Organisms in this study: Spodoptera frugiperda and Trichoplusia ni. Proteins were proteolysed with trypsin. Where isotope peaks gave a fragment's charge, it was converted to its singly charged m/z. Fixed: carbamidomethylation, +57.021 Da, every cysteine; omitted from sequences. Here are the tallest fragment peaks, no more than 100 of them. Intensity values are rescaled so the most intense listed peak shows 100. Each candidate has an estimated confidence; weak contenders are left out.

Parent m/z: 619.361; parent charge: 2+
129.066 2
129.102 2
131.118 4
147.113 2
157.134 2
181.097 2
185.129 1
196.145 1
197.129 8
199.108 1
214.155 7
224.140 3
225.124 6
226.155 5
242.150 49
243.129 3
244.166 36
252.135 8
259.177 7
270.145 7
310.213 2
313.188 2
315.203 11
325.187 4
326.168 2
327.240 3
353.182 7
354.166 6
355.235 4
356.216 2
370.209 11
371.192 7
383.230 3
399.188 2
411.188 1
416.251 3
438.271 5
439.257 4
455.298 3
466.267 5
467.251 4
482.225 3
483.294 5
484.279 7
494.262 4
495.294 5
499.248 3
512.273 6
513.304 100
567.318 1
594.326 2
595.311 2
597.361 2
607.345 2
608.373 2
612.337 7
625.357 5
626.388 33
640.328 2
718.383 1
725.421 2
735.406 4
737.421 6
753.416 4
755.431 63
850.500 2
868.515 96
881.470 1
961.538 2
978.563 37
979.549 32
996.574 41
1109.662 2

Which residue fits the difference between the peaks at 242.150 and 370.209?
The gap equals 128.059 and corresponds to glutamine (Q), which has a residue mass of 128.059.

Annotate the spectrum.
129.07	b2
129.10	y1-H2O
147.11	y1
157.13	internal-AI-CO
181.10	internal-PT-H2O
185.13	internal-AI
199.11	internal-PT
214.16	a3
224.14	b3-H2O
226.16	y2-H2O
242.15	b3
244.17	y2
252.14	internal-PTA-H2O
270.15	internal-PTA
313.19	internal-AIQ
315.20	y3
353.18	b4-NH3
355.24	internal-IQL
356.22	internal-LEI
370.21	b4
371.19	internal-QLE
383.23	internal-IPTA
416.25	y4
455.30	a5
466.27	b5-NH3
483.29	b5
484.28	internal-IQLE
495.29	y5-H2O
513.30	y5
594.33	b6-H2O
595.31	b6-NH3
608.37	y6-H2O
612.34	b6
626.39	y6
725.42	b7
737.42	y7-H2O
755.43	y7
850.50	y8-H2O
868.52	y8
978.56	y9-H2O
979.55	y9-NH3
996.57	y9
1109.66	y10

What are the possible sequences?
GAIQLEIPTAPK
Estimated confidence: 99%
Close rivals: none

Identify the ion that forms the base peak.
The ion y5 gives the peak at m/z 513.304; it corresponds to the last 5 residues (PTAPK), charge 1+.